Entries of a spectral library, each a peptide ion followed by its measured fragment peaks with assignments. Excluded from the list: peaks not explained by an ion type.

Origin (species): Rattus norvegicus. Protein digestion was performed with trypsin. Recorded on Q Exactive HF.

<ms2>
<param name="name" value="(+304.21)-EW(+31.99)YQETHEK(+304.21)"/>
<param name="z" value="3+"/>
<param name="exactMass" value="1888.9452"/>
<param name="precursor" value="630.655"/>
<MZ>110.071 136.076 239.114 267.109 292.129 305.214 368.156 434.257 451.320 562.352 580.362 634.315 652.326 717.421 720.322 787.393 797.377 815.389 818.469 915.451 929.502 943.447 947.513 1044.495 1058.545 1072.490 1075.572 1155.530 1173.537 1238.634 1310.598 1889.952</MZ>
<RelativeIntensity>83 43 12 5 13 22 6 51 61 10 79 17 100 82 7 8 5 37 39 5 6 23 17 6 12 32 6 13 22 29 7 37</RelativeIntensity>
<label>"Imm-H" "Imm-Y" "internal TH" "internal HE" "internal YQ" "whole tag" "internal ETH" "b1" "y1" "y2-H2O" "y2" "b2-H2O" "b2" "y3" "b8^2" "a3" "b3-H2O" "b3" "y4" "a4" "y5-H2O" "b4" "y5" "a5" "y6-NH3" "b5" "y6" "b6-H2O" "b6" "y7" "b7" "p"</label>
</ms2>
How sure: probable

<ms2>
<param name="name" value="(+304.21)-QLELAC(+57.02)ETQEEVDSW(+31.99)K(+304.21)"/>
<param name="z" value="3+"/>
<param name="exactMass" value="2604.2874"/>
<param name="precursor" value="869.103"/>
<MZ>230.114 232.075 241.082 258.108 259.092 290.081 305.214 341.145 359.156 369.140 373.118 387.151 391.128 433.273 451.320 488.199 546.357 647.404 651.378 669.389 675.400 738.411 756.421 760.488 788.484 831.527 841.509 853.437 859.520 871.448 952.505 970.517 991.556 1019.551 1081.548 1099.559 1120.600 1148.594 1210.591 1228.603 1231.631 1249.643 1338.645 1359.690 1377.699 1488.730 1506.744</MZ>
<RelativeIntensity>9 3 7 6 6 9 6 3 6 3 8 4 5 15 75 4 14 3 15 10 66 11 18 4 69 4 4 17 100 27 8 11 7 29 6 8 4 33 5 5 10 24 3 6 5 5 18</RelativeIntensity>
<label>"internal TQ" "internal AC(+57.02)" "internal EE-H2O" "internal QE" "internal EE" "internal C(+57.02)E" "whole tag" "internal ETQ-H2O" "internal ETQ" "internal QEE-H2O" "internal C(+57.02)ET-H2O" "internal QEE" "internal C(+57.02)ET" "b1" "y1" "internal ETQE" "b2" "a3" "y2-H2O" "y2" "b3" "y3-H2O" "y3" "a4" "b4" "a5" "b5-H2O" "y4-H2O" "b5" "y4" "y5-H2O" "y5" "a6" "b6" "y6-H2O" "y6" "a7" "b7" "y7-H2O" "y7" "b8-H2O" "b8" "y8-H2O" "b9-H2O" "b9" "b10-H2O" "b10"</label>
</ms2>
How sure: probable